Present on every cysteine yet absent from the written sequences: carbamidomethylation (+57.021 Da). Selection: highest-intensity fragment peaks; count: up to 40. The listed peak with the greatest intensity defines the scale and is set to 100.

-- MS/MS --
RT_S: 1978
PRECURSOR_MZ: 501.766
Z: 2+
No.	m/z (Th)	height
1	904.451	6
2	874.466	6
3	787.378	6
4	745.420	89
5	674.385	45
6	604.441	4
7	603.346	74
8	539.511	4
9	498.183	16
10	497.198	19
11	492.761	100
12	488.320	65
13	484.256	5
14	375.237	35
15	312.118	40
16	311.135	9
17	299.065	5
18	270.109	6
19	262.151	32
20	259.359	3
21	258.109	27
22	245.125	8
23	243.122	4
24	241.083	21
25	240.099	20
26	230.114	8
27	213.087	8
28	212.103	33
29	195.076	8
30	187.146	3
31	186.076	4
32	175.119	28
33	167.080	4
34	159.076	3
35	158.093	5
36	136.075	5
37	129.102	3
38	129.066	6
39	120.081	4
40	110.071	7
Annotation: 175.119 [y1] | 262.151 [y2] | 375.237 [y3] | 488.320 [y4] | 603.346 [y5] | 674.385 [y6] | 745.420 [y7] | 874.466 [y8] | 258.109 [b2] | 158.093 [y1-NH3] | 245.125 [y2-NH3] | 240.099 [b2-H2O] | 241.083 [b2-NH3] | 311.135 [b3-H2O] | 312.118 [b3-NH3] | 497.198 [b5-H2O] | 498.183 [b5-NH3] | 230.114 [a2] | 492.761 [precursor-H2O^2+]
Peptide matches:
1. QQ(+0.98)AADLISR [confident, 99%]
Modified residues: deamidation on Q2
Chemical formula: C41H71N13O16
Explained intensity: 83%
Bond coverage: 8 of 8
Protein match: Splicing factor 3B subunit 1 (SF3B1, O75533)
Organism: Homo sapiens
Neutral mass: 1001.517 Da
Residues the ladder does not order: none

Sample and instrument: Source organism: Homo sapiens. The proteins underwent trypsin digestion. The experiment used HCD for fragmentation.